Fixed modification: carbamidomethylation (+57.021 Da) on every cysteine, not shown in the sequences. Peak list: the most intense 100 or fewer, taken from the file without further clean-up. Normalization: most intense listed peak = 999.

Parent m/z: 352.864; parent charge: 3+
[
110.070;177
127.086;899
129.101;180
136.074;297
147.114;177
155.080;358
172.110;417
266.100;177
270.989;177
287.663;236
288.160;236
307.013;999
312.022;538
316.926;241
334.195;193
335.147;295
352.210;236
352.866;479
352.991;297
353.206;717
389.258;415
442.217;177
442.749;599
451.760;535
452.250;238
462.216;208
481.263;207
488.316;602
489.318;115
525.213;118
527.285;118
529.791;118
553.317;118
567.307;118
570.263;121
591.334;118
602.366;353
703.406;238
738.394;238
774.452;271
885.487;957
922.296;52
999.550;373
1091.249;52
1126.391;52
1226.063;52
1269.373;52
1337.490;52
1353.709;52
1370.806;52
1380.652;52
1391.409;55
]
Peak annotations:
m/z 885.487: y8-NH3
m/z 127.086: a2
m/z 488.316: y4
m/z 442.749: y8-H2O(2+)
m/z 451.760: y8(2+)
m/z 352.866: prec(3+)
m/z 389.258: y3
m/z 999.550: y9
m/z 155.080: b2
m/z 602.366: y5
m/z 774.452: y7
m/z 703.406: y6
m/z 129.101: y1-H2O
m/z 147.114: y1
m/z 489.318: y4 isotope
Putative IDs: {"GPQATNVNKK": "near certain"}
Monoisotopic mass: 1055.5724 Da; Explained intensity: 46%; Backbone bonds with an ion: 8 of 9; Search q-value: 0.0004; Neutral mass: 1055.570 Da

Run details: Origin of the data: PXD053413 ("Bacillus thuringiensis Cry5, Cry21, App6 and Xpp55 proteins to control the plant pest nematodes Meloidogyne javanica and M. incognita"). Organism: Bacillus thuringiensis. Enzyme used for proteolysis: trypsin. Instrument | TripleTOF 6600.